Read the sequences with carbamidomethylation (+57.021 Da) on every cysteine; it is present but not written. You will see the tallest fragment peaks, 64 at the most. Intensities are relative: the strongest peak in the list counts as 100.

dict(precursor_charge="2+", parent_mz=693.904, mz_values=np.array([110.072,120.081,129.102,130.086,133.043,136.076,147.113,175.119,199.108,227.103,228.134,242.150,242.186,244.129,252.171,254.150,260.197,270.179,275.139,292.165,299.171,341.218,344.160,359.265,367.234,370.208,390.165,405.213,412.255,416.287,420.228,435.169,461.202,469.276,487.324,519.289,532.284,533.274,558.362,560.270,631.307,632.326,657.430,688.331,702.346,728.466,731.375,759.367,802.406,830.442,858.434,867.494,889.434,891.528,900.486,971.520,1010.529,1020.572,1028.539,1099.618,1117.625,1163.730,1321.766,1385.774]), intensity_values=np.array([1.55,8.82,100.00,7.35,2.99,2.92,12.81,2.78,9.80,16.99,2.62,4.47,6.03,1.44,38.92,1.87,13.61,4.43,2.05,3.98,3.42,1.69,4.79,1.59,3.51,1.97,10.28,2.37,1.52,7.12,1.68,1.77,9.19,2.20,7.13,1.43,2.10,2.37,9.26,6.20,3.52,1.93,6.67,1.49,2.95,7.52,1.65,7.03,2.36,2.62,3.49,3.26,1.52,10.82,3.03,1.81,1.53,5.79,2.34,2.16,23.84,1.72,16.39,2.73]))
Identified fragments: y1 at 147.113; y2 at 260.197; y3 at 359.265; y4 at 416.287; y5 at 487.324; y6 at 558.362; y7 at 657.430; y8 at 728.466; y9 at 891.528; y10 at 1020.572; y11 at 1117.625; b2 at 270.179; b3 at 367.234; b8 at 900.486; b9 at 971.520; b10 at 1028.539; y1-H2O at 129.102; y1-NH3 at 130.086; y11-H2O at 1099.618; b2-H2O at 252.171; b10-H2O at 1010.529; a2 at 242.186; internal-PE-CO at 199.108; internal-PE at 227.103; internal-AGV at 228.134; internal-AVA at 242.150; internal-VAAG at 299.171; internal-AGVL at 341.218; internal-PEY at 390.165; internal-YAVA at 405.213; internal-PEYA at 461.202; internal-PEYAV at 560.270; internal-PEYAVA at 631.307; Y immonium at 136.076
Best candidate: [Formyl]-LKPEYAVAAGVLK
Confidence in the match: 90%
PTMs: formylation on the N-terminus
Chemical formula: C65H107N15O18
Monoisotopic mass: 1385.7919 Da
Explained intensity: 79%
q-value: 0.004
Neutral mass: 1385.793 Da
Residues whose order the peaks leave open: L1-K2

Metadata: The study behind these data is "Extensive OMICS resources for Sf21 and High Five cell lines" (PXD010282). The study's record names Spodoptera frugiperda and Trichoplusia ni. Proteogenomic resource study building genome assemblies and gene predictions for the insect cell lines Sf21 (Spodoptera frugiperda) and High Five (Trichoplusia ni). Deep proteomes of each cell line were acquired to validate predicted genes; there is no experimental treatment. Recorded for this sample: strain: Sf21; material: cells; extract: tryptic peptides, high pH reversed-phase prefractionated; method: MaxQuant Andromeda peak list, HCD FTMS. Protease for the digest: trypsin. Fragment peaks have been charge-reduced to 1+ wherever their charge could be determined.